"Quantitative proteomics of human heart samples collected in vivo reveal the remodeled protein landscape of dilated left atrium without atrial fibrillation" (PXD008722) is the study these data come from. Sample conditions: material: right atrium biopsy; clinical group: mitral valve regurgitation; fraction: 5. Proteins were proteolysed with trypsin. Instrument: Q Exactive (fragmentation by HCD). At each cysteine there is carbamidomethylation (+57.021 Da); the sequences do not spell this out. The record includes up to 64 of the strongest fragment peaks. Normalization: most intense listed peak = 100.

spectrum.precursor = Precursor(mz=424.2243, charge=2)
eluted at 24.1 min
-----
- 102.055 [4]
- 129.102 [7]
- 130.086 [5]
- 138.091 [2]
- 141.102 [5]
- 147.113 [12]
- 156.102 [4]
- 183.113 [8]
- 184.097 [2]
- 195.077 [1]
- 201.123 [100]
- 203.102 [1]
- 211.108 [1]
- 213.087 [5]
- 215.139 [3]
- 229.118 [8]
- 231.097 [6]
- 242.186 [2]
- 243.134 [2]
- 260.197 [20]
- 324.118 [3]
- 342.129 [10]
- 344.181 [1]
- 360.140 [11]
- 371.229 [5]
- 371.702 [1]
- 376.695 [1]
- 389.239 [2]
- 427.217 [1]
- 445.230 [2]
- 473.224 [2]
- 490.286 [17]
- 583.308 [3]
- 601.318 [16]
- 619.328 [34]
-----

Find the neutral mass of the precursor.
A neutral mass of 846.434 Da follows from (m/z − 1.00728) × 2.

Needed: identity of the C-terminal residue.
Lysine, written K.

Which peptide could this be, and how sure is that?
DLETEIK, probability 98%

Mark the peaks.
102.055	imm E
129.102	y1-H2O
130.086	y1-NH3
147.113	y1
201.123	a2
203.102	int ET-CO
211.108	b2-H2O
213.087	int ET-H2O
215.139	int LE-CO
229.118	b2
231.097	int ET
242.186	y2-H2O
243.134	int LE
260.197	y2
342.129	int ETE-H2O
344.181	int LET
360.140	int ETE
371.229	y3-H2O
389.239	y3
473.224	int LETE
490.286	y4
601.318	y5-H2O
619.328	y5

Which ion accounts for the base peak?
That peak, m/z 201.123, is a2: the first 2 residues (DL), charge 1+, minus CO.

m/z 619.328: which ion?
m/z 619.328, ion y5, the last 5 residues (ETEIK), charge 1+.

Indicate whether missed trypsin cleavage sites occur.
Missed sites: 0.